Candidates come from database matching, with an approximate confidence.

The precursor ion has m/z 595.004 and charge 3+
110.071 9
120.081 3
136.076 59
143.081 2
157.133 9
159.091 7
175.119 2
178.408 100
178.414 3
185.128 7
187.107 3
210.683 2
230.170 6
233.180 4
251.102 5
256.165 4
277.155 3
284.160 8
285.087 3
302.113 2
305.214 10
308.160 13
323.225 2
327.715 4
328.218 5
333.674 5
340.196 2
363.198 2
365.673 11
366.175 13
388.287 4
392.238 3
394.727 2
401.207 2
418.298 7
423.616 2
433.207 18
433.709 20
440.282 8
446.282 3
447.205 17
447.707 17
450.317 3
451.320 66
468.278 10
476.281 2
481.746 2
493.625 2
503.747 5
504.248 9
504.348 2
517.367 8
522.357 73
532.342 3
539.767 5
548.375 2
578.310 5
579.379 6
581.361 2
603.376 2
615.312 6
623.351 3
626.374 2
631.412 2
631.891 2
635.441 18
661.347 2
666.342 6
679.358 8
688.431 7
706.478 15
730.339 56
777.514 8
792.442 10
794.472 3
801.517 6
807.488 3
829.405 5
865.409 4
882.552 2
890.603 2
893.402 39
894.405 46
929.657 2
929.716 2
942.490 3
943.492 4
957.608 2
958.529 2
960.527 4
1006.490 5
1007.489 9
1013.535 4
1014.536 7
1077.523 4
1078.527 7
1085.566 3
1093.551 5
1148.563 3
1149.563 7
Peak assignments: y2+ at 522.357; y1+ at 451.320; immonium Y at 136.076; b3+ at 730.339; b4+ at 893.402; y3+ at 635.441; y4+ at 706.478; b1+ at 468.278; whole tag at 305.214; a1+ at 440.282; y5+ at 777.514; b3-CH4SO+ at 666.342; b2+ at 615.312; b4-CH4SO+ at 829.405; b5+ at 1006.490; b6+ at 1077.523; int. LAA at 256.165; a4+ at 865.409; b5-CH4SO+ at 942.490; b7+ at 1148.563; y2-H2O+ at 504.348; y6+ at 890.603
Putative peptide: (+304.21)-YM(+15.99)DYLAALAK(+304.21) [very strong]
Modified residues: a TMTpro tag on the N-terminus, oxidation on M2 and a TMTpro tag on K10
Explained intensity: 43%
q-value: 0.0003
Protein match: Proteasome subunit beta type-2 (PSMB2, P49721)
Location: 117-126
Observed mass: 1781.990 Da
Specificity: one end was not made by the enzyme

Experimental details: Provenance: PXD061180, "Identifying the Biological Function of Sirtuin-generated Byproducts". Source species: Homo sapiens. Conditions of this sample: strain: HCT116; material: cell lysate; extract: soluble fraction after 48-58 °C heat gradient; multiplexed treatments: water control, O-acetyl-ADP-ribose, ADP-ribose, nicotinamide, NAD, AMP (1 mM each). Proteolysis was carried out with trypsin. Fragmentation was carried out by HCD, with Orbitrap Fusion Lumos as the instrument.